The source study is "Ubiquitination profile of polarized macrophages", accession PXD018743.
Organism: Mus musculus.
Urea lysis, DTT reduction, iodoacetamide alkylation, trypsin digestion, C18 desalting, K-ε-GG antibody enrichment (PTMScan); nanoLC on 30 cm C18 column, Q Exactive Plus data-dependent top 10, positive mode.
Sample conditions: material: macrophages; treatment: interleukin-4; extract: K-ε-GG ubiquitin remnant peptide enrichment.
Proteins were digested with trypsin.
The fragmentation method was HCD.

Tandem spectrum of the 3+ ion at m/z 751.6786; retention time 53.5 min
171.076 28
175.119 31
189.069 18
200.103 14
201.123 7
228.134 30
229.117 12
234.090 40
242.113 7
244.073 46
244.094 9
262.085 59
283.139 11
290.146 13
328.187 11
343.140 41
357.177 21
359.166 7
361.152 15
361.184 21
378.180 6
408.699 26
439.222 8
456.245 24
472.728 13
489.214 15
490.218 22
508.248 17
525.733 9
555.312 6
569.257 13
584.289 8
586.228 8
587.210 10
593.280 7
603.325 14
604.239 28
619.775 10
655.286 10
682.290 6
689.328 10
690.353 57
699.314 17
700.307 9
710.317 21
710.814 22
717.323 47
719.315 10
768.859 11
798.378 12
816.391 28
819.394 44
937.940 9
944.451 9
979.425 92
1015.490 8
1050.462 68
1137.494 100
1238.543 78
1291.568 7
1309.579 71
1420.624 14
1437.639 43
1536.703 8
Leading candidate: C[Carbamidomethyl]TVQDLVQATSAC[Carbamidomethyl]ESK[GG]ADR
Estimated confidence: very high
Modified residues: carbamidomethylation on C1, carbamidomethylation on C13 and a diglycine remnant of ubiquitin on K16
Formula: C88H149N29O36S2
Monoisotopic mass: 2252.0161 Da
Precursor mass error: -1.0 ppm
Cleavages seen: 17 of 18
From protein: E3 ubiquitin-protein ligase RNF213 (Rnf213, E9Q555)
Annotated peaks: 175.119 -> y1 +R, 290.146 -> y2 +D, 361.184 -> y3 +A, 603.325 -> y4 +K[GG], 690.353 -> y5 +S, 819.394 -> y6 +E, 979.425 -> y7 +C[Carbamidomethyl], 490.218 -> y7²⁺, 1050.462 -> y8 +A, 525.733 -> y8²⁺, 1137.494 -> y9 +S, 1238.543 -> y10 +T, 619.775 -> y10²⁺, 1309.579 -> y11 +A, 1437.639 -> y12 +Q, 719.315 -> y12²⁺, 1536.703 -> y13 +V, 768.859 -> y13²⁺, 262.085 -> b2 +C[Carbamidomethyl]T, 361.152 -> b3 +V, 489.214 -> b4 +Q, 604.239 -> b5 +D, 717.323 -> b6 +L, 816.391 -> b7 +V, 944.451 -> b8 +Q, 1015.490 -> b9 +A, 1291.568 -> y11-H2O, 1420.624 -> y12-NH3, 710.317 -> y12-H2O²⁺, 710.814 -> y12-NH3²⁺, 244.073 -> b2-H2O, 343.140 -> b3-H2O, 586.228 -> b5-H2O, 587.210 -> b5-NH3, 699.314 -> b6-H2O, 798.378 -> b7-H2O, 234.090 -> a2, 689.328 -> a6, 200.103 -> internal QA, 201.123 -> internal TV, 228.134 -> internal VQ, 229.117 -> internal DL, 244.094 -> internal QD, 328.187 -> internal DLV, 357.177 -> internal QDL, 456.245 -> internal VQDL